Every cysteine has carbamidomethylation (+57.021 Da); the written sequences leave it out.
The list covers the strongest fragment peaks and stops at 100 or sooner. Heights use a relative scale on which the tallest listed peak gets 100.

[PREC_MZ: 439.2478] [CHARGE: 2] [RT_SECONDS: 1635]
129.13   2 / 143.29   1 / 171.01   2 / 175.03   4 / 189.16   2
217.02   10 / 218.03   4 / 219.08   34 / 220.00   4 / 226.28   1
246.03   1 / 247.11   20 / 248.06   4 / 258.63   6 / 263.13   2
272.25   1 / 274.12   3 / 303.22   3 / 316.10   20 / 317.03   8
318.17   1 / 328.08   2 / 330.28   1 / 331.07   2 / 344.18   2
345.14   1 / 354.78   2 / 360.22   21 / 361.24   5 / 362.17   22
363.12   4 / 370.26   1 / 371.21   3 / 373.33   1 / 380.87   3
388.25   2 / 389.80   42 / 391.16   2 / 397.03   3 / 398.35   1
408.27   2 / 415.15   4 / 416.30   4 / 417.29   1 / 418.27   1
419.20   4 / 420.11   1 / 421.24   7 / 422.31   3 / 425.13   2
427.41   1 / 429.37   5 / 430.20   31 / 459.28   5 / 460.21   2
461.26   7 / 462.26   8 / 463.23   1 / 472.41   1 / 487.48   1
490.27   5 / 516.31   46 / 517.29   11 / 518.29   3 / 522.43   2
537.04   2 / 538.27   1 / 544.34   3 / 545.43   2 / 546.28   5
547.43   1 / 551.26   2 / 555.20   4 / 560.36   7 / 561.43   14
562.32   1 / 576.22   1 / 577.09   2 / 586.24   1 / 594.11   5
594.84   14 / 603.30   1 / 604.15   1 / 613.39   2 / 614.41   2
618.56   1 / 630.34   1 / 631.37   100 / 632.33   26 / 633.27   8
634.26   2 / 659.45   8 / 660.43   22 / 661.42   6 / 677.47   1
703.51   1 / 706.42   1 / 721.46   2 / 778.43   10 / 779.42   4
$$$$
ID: VFN[Deamidated]GVGKR, very strong
Modified residues: deamidation on N3
Formula: C39H64N12O11
Theoretical neutral mass: 876.4818 Da
Mass error: -0.8 ppm
Share of listed intensity explained: 64%
Species: Thermaerobacillus caldiproteolyticus
Residues the ladder does not order: none
Fragment matches:
175.03  y1
219.08  a2
247.11  b2
258.63  y5^2
303.22  y2
316.10  y6^2
360.22  y3
361.24  y3 13C
362.17  b3
363.12  b3 13C
389.80  y7^2
391.16  a4
419.20  b4
420.11  b4 13C
430.20  parent-H2O^2
459.28  y4
460.21  y4 13C
490.27  a5
516.31  y5
517.29  y5 13C
518.29  b5
614.41  y6-NH3
631.37  y6
632.33  y6 13C
778.43  y7
779.42  y7 13C

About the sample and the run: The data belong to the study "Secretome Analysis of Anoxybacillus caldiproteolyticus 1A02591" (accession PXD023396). The sample originates from Thermaerobacillus caldiproteolyticus. Protein cleavage by trypsin. Instrument: LTQ Orbitrap Elite (fragmentation by CID). Low-resolution MS/MS; allow 0.5 m/z on fragment masses.